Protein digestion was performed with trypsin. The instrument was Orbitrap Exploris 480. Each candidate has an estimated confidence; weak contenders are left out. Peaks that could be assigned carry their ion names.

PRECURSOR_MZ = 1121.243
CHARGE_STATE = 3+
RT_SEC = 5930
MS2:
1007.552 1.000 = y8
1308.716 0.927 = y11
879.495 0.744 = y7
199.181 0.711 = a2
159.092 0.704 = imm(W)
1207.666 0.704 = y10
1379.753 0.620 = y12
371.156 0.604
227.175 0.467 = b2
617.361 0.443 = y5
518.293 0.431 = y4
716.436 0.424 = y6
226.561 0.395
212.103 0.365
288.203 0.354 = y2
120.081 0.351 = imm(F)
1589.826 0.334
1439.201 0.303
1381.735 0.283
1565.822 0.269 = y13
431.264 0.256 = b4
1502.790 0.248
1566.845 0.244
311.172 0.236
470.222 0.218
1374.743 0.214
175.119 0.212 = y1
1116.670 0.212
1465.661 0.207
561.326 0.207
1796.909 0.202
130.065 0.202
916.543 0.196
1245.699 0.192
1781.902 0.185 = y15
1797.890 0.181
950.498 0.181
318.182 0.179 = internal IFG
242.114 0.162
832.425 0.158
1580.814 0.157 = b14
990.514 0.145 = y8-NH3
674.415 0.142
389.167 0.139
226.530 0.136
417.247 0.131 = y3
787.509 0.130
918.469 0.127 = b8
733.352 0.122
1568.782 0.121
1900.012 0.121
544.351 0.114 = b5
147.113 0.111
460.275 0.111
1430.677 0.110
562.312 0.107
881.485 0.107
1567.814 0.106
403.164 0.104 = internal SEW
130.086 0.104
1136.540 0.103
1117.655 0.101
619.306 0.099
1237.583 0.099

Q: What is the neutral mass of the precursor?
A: Take the m/z, subtract 1.00728, multiply what remains by 3, and you get 3360.707 Da.

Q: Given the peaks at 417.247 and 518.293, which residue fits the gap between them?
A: The peaks are 101.046 apart, matching threonine (T) with residue mass 101.048.

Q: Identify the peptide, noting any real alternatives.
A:
- IIFGLMNEPHDLTVSEWATSLQYVVTELR (confidence 99%)